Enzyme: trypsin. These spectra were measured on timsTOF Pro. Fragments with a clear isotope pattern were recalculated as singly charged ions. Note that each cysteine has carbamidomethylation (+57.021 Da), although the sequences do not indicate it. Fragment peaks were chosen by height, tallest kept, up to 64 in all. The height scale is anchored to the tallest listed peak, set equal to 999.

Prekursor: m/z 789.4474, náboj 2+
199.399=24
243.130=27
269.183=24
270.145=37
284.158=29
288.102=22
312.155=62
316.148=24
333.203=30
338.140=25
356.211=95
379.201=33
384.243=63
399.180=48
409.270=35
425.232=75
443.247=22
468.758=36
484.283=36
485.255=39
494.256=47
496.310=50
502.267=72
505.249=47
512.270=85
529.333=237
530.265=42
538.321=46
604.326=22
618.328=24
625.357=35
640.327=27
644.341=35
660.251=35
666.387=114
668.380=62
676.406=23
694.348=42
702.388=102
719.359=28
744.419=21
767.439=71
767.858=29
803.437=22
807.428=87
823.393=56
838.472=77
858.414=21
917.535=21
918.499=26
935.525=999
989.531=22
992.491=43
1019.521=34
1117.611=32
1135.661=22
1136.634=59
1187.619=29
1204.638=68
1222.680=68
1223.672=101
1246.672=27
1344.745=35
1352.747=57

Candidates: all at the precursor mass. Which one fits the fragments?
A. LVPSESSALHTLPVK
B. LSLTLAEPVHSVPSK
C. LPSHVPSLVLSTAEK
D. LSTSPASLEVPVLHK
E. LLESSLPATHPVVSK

Selected: E, LLESSLPATHPVVSK. Looking at matched b and y ions, we get 1 for A, 1 for B, 0 for C, 0 for D and 10 for E.

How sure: fairly high
Identified fragments:
935.53: y9
529.33: y5
666.39: y6
356.21: b3
512.27: b5-H2O
838.47: y8
425.23: b4-H2O
767.44: y7
1222.68: y12
270.15: internal PAT
1344.75: b13
625.36: b6-H2O
1117.61: y11-H2O
918.50: y9-NH3
1135.66: y11
443.25: b4